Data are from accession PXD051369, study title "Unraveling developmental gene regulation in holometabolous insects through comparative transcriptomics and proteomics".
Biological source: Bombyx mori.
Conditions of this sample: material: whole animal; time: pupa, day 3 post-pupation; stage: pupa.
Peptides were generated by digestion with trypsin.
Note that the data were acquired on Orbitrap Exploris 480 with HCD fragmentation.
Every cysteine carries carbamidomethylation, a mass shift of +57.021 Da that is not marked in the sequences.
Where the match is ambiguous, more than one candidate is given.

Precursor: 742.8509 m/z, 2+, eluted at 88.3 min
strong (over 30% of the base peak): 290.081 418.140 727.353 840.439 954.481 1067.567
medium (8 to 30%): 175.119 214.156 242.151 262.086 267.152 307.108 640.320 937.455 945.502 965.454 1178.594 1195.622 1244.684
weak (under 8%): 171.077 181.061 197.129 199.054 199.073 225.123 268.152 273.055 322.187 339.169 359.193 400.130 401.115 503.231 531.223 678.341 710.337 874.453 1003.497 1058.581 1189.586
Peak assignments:
- y8, 954.48
- y6, 727.35
- b3, 418.14
- b2, 290.08
- y9, 1067.57
- y7, 840.44
- y10, 1195.62
- a2, 262.09
- y5, 640.32
- y1, 175.12
- y10-NH3, 1178.59
- int(QI-CO), 214.16
- y8-NH3, 937.46
- int(QI), 242.15
- y2, 322.19
- b4, 531.22
- b3-H2O, 400.13
- b3-NH3, 401.12
- a4, 503.23
Leading candidate: CEQINISGNFFR
Confidence: 0.99
Mods: only the fixed ones | Error: -0.4 ppm | Cleavages seen: 8 of 11 | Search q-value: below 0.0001 | Species: Bombyx mori | Measured neutral mass: 1483.687 Da